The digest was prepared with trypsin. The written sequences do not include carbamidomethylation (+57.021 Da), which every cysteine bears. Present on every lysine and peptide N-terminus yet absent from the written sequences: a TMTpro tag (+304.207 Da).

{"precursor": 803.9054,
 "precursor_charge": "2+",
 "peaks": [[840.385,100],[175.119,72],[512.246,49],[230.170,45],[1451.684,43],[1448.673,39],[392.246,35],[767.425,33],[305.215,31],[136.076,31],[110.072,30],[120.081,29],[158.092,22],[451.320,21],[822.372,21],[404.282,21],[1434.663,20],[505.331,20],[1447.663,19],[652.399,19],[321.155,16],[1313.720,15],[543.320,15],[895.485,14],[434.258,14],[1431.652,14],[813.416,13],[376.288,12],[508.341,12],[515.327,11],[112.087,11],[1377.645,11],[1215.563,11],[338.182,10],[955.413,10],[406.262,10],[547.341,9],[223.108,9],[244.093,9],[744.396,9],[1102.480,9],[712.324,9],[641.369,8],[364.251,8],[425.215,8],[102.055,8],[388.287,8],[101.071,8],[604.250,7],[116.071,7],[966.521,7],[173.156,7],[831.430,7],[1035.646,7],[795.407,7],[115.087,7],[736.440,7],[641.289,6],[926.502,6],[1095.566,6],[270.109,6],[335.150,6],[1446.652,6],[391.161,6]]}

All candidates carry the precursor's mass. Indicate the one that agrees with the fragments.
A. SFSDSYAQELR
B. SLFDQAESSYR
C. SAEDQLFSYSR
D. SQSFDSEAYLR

B, namely SLFDQAESSYR. b and y ions matched in the spectrum: 3 for A, 17 for B, 6 for C and 3 for D.

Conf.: 99%
Annotation:
175.12	y1
338.18	y2
425.22	y3
512.25	y4
641.29	y5
712.32	y6
840.39	y7
955.41	y8
1102.48	y9
1215.56	y10
392.25	b1
505.33	b2
652.40	b3
767.43	b4
895.49	b5
966.52	b6
1095.57	b7
158.09	y1-NH3
321.16	y2-NH3
822.37	y7-H2O
364.25	a1
244.09	int. DQ
391.16	int. FDQ
101.07	imm. Q
102.06	imm. E
112.09	imm. R-NH3
120.08	imm. F
136.08	imm. Y
305.22	tag ion